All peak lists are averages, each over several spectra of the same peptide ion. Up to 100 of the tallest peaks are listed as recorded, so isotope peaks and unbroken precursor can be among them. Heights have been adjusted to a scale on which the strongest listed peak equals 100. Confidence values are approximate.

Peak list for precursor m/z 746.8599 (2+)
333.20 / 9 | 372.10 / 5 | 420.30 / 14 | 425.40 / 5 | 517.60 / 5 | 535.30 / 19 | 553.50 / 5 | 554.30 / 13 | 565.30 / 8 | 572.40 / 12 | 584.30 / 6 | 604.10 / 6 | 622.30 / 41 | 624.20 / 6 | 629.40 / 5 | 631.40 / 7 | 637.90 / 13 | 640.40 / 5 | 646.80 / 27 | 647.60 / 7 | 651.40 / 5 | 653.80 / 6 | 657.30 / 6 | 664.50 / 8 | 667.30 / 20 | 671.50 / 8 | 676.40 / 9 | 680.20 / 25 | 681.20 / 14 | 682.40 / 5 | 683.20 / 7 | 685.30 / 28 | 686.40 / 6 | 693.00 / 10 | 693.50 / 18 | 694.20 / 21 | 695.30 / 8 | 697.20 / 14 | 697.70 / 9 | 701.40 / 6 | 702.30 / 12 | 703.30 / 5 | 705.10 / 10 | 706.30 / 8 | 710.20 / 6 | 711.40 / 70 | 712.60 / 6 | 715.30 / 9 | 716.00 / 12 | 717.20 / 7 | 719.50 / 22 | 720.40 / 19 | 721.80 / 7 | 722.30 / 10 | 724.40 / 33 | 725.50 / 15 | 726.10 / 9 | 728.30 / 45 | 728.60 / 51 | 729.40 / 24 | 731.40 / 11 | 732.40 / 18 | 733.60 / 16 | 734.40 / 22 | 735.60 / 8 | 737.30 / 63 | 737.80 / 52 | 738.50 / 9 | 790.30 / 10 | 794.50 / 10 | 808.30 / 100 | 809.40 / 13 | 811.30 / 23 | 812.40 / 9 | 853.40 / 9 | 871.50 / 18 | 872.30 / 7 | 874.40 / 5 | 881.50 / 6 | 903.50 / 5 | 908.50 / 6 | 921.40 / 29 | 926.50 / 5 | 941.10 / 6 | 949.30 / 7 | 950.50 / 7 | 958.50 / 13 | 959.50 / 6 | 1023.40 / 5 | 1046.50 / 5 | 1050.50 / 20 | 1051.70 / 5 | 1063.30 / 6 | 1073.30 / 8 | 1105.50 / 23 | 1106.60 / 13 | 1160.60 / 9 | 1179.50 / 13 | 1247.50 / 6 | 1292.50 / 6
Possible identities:
* SILEEIGESDSSAR (99%)
Share of listed intensity explained: 38% | Source protein: Suppressor of glycerol defect protein 1 (sgd1, O13971) | Organism: Schizosaccharomyces pombe | Order not fixed by the main ion series: S1-I2, G7-E8, A13-R14
Annotated peaks:
- 333.20: y3 +SAR
- 420.30: y4 +S
- 535.30: y5 +D
- 622.30: y6 +S
- 808.30: y8 +GE
- 921.40: y9 +I
- 1050.50: y10 +E
- 1179.50: y11 +E
- 646.80: y12++ +L
- 572.40: b5
- 685.30: b6 +I
- 871.50: b8 +GE
- 958.50: b9 +S
- 1160.60: b11 +DS
- 1247.50: b12 +S
- 903.50: y9-H2O
- 425.40: b4-H2O
- 554.30: b5-H2O
- 667.30: b6-H2O
- 724.40: b7-H2O
- 853.40: b8-H2O
- 737.80: p-H2O++
- 686.40: b6 isotope
- 725.50: b7-H2O isotope
- 809.40: y8 isotope
- 959.50: b9 isotope
- 1051.70: y10 isotope

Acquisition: organism=Schizosaccharomyces pombe. Precursor fragmentation: CID. Expect fragment mass errors of up to 0.5 m/z.